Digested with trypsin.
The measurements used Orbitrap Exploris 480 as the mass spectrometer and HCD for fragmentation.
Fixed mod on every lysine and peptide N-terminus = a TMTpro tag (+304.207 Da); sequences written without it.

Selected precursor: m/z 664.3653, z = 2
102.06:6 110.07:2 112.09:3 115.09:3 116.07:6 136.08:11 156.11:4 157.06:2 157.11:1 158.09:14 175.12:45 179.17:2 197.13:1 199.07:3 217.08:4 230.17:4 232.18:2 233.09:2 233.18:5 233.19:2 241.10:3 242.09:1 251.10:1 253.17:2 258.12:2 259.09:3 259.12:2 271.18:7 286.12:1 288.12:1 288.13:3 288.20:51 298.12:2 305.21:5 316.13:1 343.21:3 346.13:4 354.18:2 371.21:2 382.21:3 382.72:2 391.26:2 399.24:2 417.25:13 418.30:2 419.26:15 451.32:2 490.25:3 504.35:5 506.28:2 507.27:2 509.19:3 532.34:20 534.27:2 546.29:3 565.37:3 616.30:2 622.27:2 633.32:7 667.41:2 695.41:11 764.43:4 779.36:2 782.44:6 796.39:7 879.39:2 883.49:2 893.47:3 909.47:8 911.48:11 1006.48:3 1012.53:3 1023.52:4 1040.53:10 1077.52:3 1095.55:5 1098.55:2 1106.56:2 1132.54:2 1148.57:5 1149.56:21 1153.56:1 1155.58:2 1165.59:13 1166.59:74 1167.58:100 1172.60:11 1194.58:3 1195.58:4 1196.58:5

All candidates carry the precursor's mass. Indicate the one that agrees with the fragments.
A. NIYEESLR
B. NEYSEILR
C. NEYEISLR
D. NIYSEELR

Chosen: D (NIYSEELR). For the b and y ions, the match counts are 9 for A, 5 for B, 5 for C and 13 for D.

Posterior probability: 99%
Assignments:
mz,ion
175.12,y1
288.20,y2
417.25,y3
546.29,y4
633.32,y5
796.39,y6
909.47,y7
419.26,b1
532.34,b2
695.41,b3
782.44,b4
911.48,b5
1040.53,b6
157.11,y1-18
158.09,y1-17
271.18,y2-17
399.24,y3-18
616.30,y5-17
779.36,y6-17
764.43,b4-18
893.47,b5-18
391.26,a1
504.35,a2
667.41,a3
883.49,a5
1012.53,a6
199.07,internal SE-18
217.08,internal SE
233.09,internal YS-18
251.10,internal YS
259.09,internal EE
346.13,internal SEE
509.19,internal YSEE
102.06,imm(E)
112.09,imm(R-17)
136.08,imm(Y)
305.21,intact tag